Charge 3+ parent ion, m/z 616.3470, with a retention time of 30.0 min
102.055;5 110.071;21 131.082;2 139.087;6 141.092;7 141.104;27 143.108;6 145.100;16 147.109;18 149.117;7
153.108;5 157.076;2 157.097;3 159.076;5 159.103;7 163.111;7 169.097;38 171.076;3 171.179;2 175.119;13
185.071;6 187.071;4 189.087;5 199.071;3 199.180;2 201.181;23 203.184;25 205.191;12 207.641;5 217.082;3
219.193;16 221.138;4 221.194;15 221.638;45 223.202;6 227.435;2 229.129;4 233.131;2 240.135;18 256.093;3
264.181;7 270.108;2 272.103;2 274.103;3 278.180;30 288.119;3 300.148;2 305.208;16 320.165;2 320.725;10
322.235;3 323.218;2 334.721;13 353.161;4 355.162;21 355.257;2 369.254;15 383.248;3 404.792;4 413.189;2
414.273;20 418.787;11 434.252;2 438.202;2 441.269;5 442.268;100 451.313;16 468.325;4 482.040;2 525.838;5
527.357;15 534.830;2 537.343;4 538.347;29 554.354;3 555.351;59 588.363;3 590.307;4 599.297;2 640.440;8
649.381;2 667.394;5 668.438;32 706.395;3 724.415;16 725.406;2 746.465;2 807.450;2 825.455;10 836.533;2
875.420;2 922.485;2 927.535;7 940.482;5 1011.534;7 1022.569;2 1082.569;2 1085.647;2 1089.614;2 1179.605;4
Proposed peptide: [iTRAQ8plex]-HLIPAAN[Deamidated]TGESK[iTRAQ8plex] (90%)
Precursor error: -11.8 ppm; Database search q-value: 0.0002; Precursor neutral mass: 1846.019 Da; Residues the ladder does not order: none
Fragment assignments: 102.055 (imm. E), 110.071 (imm. H), 131.082 (internal TG-CO), 159.076 (internal TG), 169.097 (internal PA), 187.071 (internal AN[Deamidated]), 189.087 (internal N[Deamidated]T-CO), 199.071 (internal N[Deamidated]T-H2O), 217.082 (internal N[Deamidated]T), 221.638 (b1 2+), 240.135 (internal PAA), 256.093 (internal N[Deamidated]TG-H2O), 270.108 (internal AN[Deamidated]T-H2O), 274.103 (internal N[Deamidated]TG), 278.180 (b2 2+), 288.119 (internal AN[Deamidated]T), 305.208 (intact tag), 334.721 (b3 2+), 355.162 (internal PAAN[Deamidated]), 383.248 (b4 2+), 414.273 (a1), 442.268 (b1), 451.313 (y1), 527.357 (a2), 537.343 (b2-H2O), 538.347 (y2), 555.351 (b2), 590.307 (y9 2+), 640.440 (a3), 649.381 (y3-H2O), 667.394 (y3), 668.438 (b3), 706.395 (y4-H2O), 724.415 (y4), 807.450 (y5-H2O), 825.455 (y5), 836.533 (b5), 922.485 (y6-H2O), 940.482 (y6), 1082.569 (y8), 1179.605 (y9)

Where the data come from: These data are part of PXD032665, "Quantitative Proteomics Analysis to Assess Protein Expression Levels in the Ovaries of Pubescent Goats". The biological source of the sample is Capra hircus. The sample: strain: Anhui white goat; material: ovary; itraq mix: prepubertal and pubertal ovaries. Proteolysis was carried out with trypsin. Mass spectrometer used: Q Exactive HF.